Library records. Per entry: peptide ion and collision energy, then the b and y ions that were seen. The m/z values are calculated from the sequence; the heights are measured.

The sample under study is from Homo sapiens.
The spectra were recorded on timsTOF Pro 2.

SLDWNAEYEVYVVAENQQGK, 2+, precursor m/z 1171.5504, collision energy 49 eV
502.230 27 b4
616.273 73 b5
703.337 82 y6
774.374 46 y7
816.352 63 b7
873.442 100 y8
972.511 81 y9
1108.458 65 b9
1135.574 39 y10
1363.685 34 y12
1469.658 30 b12
1655.791 64 y14

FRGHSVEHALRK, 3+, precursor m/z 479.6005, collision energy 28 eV
304.177 44 b2
312.701 100 y5++
342.682 97 b6++
416.298 73 y3
475.733 86 b8++
487.335 51 y4
498.257 87 b4
511.252 63 b9++
585.289 42 b5
624.394 80 y5
684.358 47 b6
753.437 38 y6
813.400 78 b7
852.505 42 y7

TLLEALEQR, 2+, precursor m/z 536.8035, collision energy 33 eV
215.139 20 b2
303.178 29 y2
328.223 2 b3
432.220 13 y3
457.266 22 b4
528.303 16 b5
545.304 32 y4
616.341 53 y5
745.384 93 y6
858.468 100 y7
971.552 5 y8

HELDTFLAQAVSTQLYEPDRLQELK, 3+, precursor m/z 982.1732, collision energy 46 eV
267.109 48 b2
380.193 47 b3
393.745 100 y6++
495.220 32 b4
528.261 50 b9++
563.780 33 b10++
564.306 59 y9++
596.267 9 b5
613.314 52 b11++
645.838 52 y10++
743.336 28 b6
786.483 32 y6
816.933 62 y13++
856.420 9 b7
860.449 56 y14++
909.983 44 y15++
927.457 66 b8
998.563 6 y8
1045.050 62 y18++
1055.516 32 b9
1126.553 46 b10
1175.126 45 y20++
1214.611 44 b21++
1225.621 14 b11
1225.650 59 y21++
1283.163 31 y22++
1290.669 31 y10
1339.705 29 y23++
1343.161 34 b23++
1399.703 56 b24++
1403.753 48 y11
1404.227 39 y24++
1632.859 15 y13

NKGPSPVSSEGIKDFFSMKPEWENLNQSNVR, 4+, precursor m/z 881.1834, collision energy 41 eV
300.167 62 b3
484.251 59 b5
717.364 68 y6
743.358 100 y12++
767.405 66 b8
807.405 96 y13++
830.448 73 y7
854.437 52 b9
1073.533 68 y9
1121.023 38 y18++
1185.071 71 y19++
1259.613 20 y10
1378.161 89 y23++

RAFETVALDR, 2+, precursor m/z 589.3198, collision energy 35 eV
474.267 29 y4
504.257 100 b4
605.304 35 b5
674.383 29 y6
704.373 39 b6
775.410 38 b7
803.426 62 y7
950.494 19 y8
1003.521 67 b9
1021.531 32 y9